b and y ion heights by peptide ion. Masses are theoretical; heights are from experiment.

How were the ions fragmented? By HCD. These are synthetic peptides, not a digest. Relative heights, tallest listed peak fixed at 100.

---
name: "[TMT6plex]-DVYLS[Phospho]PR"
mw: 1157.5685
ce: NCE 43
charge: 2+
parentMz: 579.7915
mz: [175.119,272.172,345.197,444.266,607.329,720.413]
i: [85,100,83,73,68,12]
ann: ["y1","y2","b1","b2","b3","b4"]

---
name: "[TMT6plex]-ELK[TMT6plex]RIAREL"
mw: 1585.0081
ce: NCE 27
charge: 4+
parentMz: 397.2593
mz: [132.102,301.187,329.223,359.213,366.918,372.247,379.238,390.597,409.941,415.281,417.246,442.631,485.645,488.283,601.367]
i: [11,6,100,62,7,36,23,10,87,68,9,14,9,57,39]
ann: ["y1","y5 2+","b4 3+","b1","b5 3+","y7 3+","y6 2+","b6 3+","y8 3+","b3 2+","y3","b7 3+","b8 3+","y4","y5"]

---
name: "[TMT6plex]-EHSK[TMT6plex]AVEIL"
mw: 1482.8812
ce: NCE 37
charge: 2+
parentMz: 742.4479
mz: [245.186,359.213,470.784,496.272,506.303,555.837,563.345,583.304,620.359,676.901,901.592,988.624,1011.599,1125.683,1239.710]
i: [1,17,16,9,32,36,2,4,100,24,3,6,2,6,1]
ann: ["y2","b1","b4 2+","b2","b5 2+","b6 2+","y8 2+","b3","b7 2+","b8 2+","y6","y7","b5","y8","b7"]

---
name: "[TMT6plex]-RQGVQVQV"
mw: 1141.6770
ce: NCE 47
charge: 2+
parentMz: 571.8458
mz: [118.086,246.145,335.714,399.743,449.277,513.306,571.351,572.340,670.420,798.478,897.547]
i: [9,7,19,100,8,4,9,4,25,25,2]
ann: ["y1","y2","b4 2+","b5 2+","b6 2+","b7 2+","b3","y5","b4","b5","b6"]

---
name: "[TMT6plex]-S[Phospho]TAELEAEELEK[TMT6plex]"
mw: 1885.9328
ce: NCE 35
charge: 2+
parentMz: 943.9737
mz: [376.276,397.169,505.318,569.253,698.296,747.445,811.380,876.488,940.423,947.525,1011.460,1076.567,1189.651,1318.694,1389.731,1490.779]
i: [100,26,32,5,22,30,9,26,7,46,4,23,26,9,10,11]
ann: ["y1","b1","y2","b3","b4","y4","b5","y5","b6","y6","b7","y7","y8","y9","y10","y11"]

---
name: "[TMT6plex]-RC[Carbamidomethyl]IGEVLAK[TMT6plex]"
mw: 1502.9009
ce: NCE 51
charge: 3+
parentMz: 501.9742
mz: [193.639,273.655,330.197,358.707,376.276,386.271,423.229,447.313,472.763,546.302,560.397,659.465,716.407,845.450,944.518]
i: [26,22,5,21,70,34,77,100,6,7,33,6,21,66,5]
ann: ["b1 2+","b2 2+","b3 2+","b4 2+","y1","b1","b5 2+","y2","b6 2+","b2","y3","y4","b4","b5","b6"]

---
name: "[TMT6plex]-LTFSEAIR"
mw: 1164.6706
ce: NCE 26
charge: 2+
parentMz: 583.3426
mz: [175.119,288.203,343.254,359.240,444.302,488.283,575.315,591.370,678.402,722.383,807.445,823.431,878.482,991.566]
i: [100,4,46,73,14,4,10,12,10,18,86,63,98,57]
ann: ["y1","y2","b1","y3","b2","y4","y5","b3","b4","y6","b5","y7","b6","b7"]

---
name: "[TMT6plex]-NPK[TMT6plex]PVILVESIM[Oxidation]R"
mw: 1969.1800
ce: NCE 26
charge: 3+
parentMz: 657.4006
mz: [175.119,344.213,399.766,497.826,522.270,554.368,610.910,660.444,724.966,750.381,768.482,813.994,825.024,863.466,898.541,976.550,1172.671]
i: [26,44,100,32,30,58,59,34,82,17,22,54,10,21,16,20,32]
ann: ["y1","b1","b3 2+","b5 2+","y4","b6 2+","b7 2+","b8 2+","b9 2+","y6","b10 2+","y12 2+","b11 2+","y7","b12 2+","y8","y10"]

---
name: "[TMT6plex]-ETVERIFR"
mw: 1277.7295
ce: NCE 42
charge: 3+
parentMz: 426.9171
mz: [175.119,296.190,322.187,359.213,360.711,410.245,422.740,435.271,460.260,460.769,479.282,559.329,591.373,688.371,720.415,920.531]
i: [79,22,43,64,4,5,37,43,100,22,2,27,2,16,2,3]
ann: ["y1","y4 2+","y2","b1","y5 2+","y6 2+","b5 2+","y3","b2","y7 2+","b6 2+","b3","y4","b4","y5","y7"]